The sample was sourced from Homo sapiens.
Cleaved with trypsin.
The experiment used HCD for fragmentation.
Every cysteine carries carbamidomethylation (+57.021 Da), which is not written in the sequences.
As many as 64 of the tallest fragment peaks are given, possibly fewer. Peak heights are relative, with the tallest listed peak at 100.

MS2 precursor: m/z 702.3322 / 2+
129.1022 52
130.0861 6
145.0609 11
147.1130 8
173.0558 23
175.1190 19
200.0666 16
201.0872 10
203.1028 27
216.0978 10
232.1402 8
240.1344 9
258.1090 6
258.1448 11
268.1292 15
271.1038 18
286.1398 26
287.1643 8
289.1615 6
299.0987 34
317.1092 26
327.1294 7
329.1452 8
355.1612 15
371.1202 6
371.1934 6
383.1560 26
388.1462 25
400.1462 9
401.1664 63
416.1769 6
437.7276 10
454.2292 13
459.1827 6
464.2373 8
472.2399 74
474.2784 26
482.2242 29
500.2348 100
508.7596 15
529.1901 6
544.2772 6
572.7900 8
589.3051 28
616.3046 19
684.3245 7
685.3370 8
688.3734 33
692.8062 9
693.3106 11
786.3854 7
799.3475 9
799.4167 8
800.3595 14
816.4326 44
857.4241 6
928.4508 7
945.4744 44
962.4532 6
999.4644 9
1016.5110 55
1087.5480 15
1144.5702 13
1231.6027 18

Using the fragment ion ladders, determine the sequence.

Precursor at m/z 702.3322 and 2+, hence neutral mass 1402.650 Da.

The y series goes from the C-terminus, and its starting value is water plus a proton (19.018):
y1 175.1190: +156.1012 = R
y2 232.1402: +57.0212 = G
y4 474.2784: +242.1382 = possibly E + L/I, or K + N
y5 589.3051: +115.0267 = D
y6 688.3734: +99.0683 = V
y7 816.4326: +128.0592 = Q
y8 945.4744: +129.0418 = E
y9 1016.5110: +71.0366 = A
y10 1087.5480: +71.0370 = A
y11 1144.5702: +57.0222 = G
y12 1231.6027: +87.0325 = S
How far from the last y ion to MH+? 172.05 = possibly D + G

From the N-terminus, the b series, with one proton (1.007) as its origin:
b ion 173.0558: +172.0485 = possibly D + G
b ion 317.1092: +144.0534 = possibly G + S
b ion 388.1462: +71.0370 = A
b ion 459.1827: +71.0365 = A

The steps fix [gap 172.0485]SGAAEQVD[gap 242.1382]GR, where a mass stands for residues that they leave open.

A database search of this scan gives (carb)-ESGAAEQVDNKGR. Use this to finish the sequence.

172.0485: (carb)-E, 172.048 by calculation
242.1382: NK, 242.138 by calculation
The peptide's calculated mass is 1402.644 Da.

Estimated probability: 0.99
Matched peaks: 1016.5110 = y9, 945.4744 = y8, 816.4326 = y7, 299.0987 = b3-H2O, 688.3734 = y6, 589.3051 = y5, 317.1092 = b3, 474.2784 = y4, 388.1462 = b4, 173.0558 = b1, 616.3046 = y12 2+, 175.1190 = y1, 1231.6027 = y12, 1087.5480 = y10, 508.7596 = y9 2+, 1144.5702 = y11, 145.0609 = a1, 216.0978 = internal-SGA, 201.0872 = internal-AE, 572.7900 = y11 2+, 232.1402 = y2, 329.1452 = internal-AEQ, 464.2373 = y8-H2O 2+, 928.4508 = y8-NH3, 459.1827 = b5, 258.1090 = internal-EQ, 544.2772 = y10 2+